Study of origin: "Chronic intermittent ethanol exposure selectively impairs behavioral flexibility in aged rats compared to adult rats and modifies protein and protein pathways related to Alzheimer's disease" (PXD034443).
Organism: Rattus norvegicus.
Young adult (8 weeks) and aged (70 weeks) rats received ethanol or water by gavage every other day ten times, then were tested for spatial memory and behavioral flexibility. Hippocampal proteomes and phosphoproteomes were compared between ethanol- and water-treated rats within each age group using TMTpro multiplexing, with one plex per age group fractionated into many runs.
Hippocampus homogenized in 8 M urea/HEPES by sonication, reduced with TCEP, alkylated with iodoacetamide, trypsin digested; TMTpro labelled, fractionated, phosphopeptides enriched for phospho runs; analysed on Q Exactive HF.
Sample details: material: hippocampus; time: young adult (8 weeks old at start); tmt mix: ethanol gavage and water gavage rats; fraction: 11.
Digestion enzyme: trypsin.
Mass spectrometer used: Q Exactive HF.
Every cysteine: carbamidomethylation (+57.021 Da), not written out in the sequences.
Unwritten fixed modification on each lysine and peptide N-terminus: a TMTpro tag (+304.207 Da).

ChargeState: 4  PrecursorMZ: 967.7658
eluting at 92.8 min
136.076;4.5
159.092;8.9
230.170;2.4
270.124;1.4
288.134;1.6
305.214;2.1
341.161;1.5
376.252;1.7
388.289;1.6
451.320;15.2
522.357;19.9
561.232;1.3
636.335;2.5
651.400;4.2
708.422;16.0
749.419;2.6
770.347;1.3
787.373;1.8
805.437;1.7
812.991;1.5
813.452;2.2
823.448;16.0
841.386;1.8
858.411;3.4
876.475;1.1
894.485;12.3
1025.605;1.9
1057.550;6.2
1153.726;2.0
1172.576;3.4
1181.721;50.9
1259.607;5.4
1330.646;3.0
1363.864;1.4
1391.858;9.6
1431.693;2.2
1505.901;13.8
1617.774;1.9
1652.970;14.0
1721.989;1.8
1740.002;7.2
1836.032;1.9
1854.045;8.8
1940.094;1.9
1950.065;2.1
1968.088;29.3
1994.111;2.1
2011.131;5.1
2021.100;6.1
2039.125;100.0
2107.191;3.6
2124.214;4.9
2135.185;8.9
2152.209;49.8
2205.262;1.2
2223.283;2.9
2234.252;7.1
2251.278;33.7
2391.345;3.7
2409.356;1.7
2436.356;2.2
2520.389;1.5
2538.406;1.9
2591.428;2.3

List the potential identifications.
AMELKPLNFSNNALVWTASDYADGEAK, probability 99%

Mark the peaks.
451.320 [y1]; 522.357 [y2]; 651.400 [y3]; 708.422 [y4]; 823.448 [y5]; 894.485 [y6]; 1057.550 [y7]; 1172.576 [y8]; 1259.607 [y9]; 1330.646 [y10]; 1431.693 [y11]; 1617.774 [y12]; 376.252 [b1]; 636.335 [b3]; 749.419 [b4]; 1181.721 [b5]; 1391.858 [b7]; 1505.901 [b8]; 1652.970 [b9]; 1740.002 [b10]; 1854.045 [b11]; 1968.088 [b12]; 2039.125 [b13]; 2152.209 [b14]; 2251.278 [b15]; 2538.406 [b17]; 805.437 [y5-H2O]; 876.475 [y6-H2O]; 1721.989 [b10-H2O]; 1836.032 [b11-H2O]; 1950.065 [b12-H2O]; 2021.100 [b13-H2O]; 2135.185 [b14-NH3]; 2234.252 [b15-NH3]; 2520.389 [b17-H2O]; 2591.428 [b18-H2O]; 1153.726 [a5]; 1363.864 [a7]; 1940.094 [a12]; 2011.131 [a13]; 2124.214 [a14]; 2223.283 [a15]; 270.124 [int WT-H2O]; 288.134 [int WT]; 136.076 [imm. Y]; 159.092 [imm. W]; 305.214 [whole tag]

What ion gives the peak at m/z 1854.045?
At m/z 1854.045 the ion is b11, which denotes the first 11 residues (AMELKPLNFSN), charge 1+.